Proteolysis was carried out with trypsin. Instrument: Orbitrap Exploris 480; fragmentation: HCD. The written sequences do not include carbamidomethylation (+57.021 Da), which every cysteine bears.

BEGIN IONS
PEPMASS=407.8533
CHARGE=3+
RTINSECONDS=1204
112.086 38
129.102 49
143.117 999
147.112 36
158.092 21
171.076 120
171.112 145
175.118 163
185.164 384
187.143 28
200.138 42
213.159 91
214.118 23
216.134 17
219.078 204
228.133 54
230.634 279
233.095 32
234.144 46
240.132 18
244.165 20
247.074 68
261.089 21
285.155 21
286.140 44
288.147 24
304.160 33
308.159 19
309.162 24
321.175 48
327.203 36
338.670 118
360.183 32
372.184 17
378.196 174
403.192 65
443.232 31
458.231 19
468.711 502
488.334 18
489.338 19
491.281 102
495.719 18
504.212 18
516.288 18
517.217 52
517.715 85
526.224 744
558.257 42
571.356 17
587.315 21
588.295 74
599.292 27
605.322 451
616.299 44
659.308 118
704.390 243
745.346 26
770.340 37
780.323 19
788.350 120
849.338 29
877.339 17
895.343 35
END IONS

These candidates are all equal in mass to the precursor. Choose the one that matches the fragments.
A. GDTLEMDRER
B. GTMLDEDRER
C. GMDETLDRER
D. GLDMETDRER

GLDMETDRER, labeled D. Match counts for b and y ions: 4 for A, 4 for B, 4 for C and 10 for D.

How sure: very strong
Explained peaks:
112.086,immonium R-NH3
143.117,a_2
158.092,y_1-NH3
171.112,b_2
175.118,y_1
219.078,int(DM-CO)
230.634,y_3^2
233.095,int(ME-CO)
247.074,int(DM)
261.089,int(ME)
286.140,b_3
288.147,y_4^2
304.160,y_2
338.670,y_5^2
403.192,y_6^2
443.232,y_3-NH3
468.711,y_7^2
517.217,y_8-H2O^2
517.715,y_8-NH3^2
526.224,y_8^2
558.257,y_4-NH3
659.308,y_5-NH3
788.350,y_6-NH3